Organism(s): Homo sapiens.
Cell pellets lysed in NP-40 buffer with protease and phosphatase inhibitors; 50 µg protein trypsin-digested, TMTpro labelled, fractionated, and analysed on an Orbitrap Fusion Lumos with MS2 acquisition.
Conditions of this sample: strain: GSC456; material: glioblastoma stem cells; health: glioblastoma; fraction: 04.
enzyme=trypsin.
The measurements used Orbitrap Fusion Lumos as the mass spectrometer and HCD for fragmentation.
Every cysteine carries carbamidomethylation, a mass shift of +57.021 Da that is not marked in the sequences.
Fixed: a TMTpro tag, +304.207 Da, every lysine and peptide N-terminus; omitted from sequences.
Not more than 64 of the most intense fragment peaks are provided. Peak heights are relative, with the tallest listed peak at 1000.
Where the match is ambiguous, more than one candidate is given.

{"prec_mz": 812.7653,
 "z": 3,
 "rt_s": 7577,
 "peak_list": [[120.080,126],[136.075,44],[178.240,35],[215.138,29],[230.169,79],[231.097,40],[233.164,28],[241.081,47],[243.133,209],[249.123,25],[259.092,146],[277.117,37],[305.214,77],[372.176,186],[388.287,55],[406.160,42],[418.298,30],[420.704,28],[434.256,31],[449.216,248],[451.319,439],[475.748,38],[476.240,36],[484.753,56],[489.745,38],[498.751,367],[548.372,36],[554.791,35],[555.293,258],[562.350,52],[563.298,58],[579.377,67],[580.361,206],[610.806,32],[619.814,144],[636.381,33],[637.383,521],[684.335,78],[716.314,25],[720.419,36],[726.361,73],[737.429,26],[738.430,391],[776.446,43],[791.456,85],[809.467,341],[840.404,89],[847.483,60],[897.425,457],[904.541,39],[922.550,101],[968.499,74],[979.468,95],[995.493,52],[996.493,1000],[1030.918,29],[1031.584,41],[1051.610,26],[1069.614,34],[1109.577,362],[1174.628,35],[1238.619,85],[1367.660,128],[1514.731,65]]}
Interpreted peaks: {"451.319": "y1+ +K", "580.361": "y2+ +E", "637.383": "y3+ +G", "738.430": "y4+ +T", "809.467": "y5+ +A", "922.550": "y6+ +L", "1069.614": "y7+ +F", "434.256": "b1+ +E", "563.298": "b2+ +E", "726.361": "b3+ +Y", "840.404": "b4+ +N", "897.425": "b5+ +G", "996.493": "b6+ +V", "1109.577": "b7+ +I", "1238.619": "b8+ +E", "1367.660": "b9+ +E", "1514.731": "b10+ +F", "562.350": "y2-H2O+", "720.419": "y4-H2O+", "791.456": "y5-H2O+", "904.541": "y6-H2O+", "1051.610": "y7-H2O+", "979.468": "b6-NH3+", "968.499": "a6+", "215.138": "int IE-CO", "231.097": "int EE-CO", "241.081": "int EE-H2O", "243.133": "int IE", "249.123": "int EF-CO", "259.092": "int EE", "277.117": "int EF", "372.176": "int IEE", "406.160": "int EEF", "120.080": "immonium F", "136.075": "immonium Y", "305.214": "intact tag"}
Interpretation: EEYNGVIEEFLATGEK
Posterior probability: 99%
Close rivals: nothing close
PTMs: only the fixed ones; Elemental formula: C97[13C]14H172N20[15N]4O36; Monoisotopic mass: 2435.2717 Da; Precursor mass error: +1.0 ppm; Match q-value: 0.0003; Protein: Aminopeptidase B (RNPEP, Q9H4A4); Protein positions: 261-276; Taxon: Homo sapiens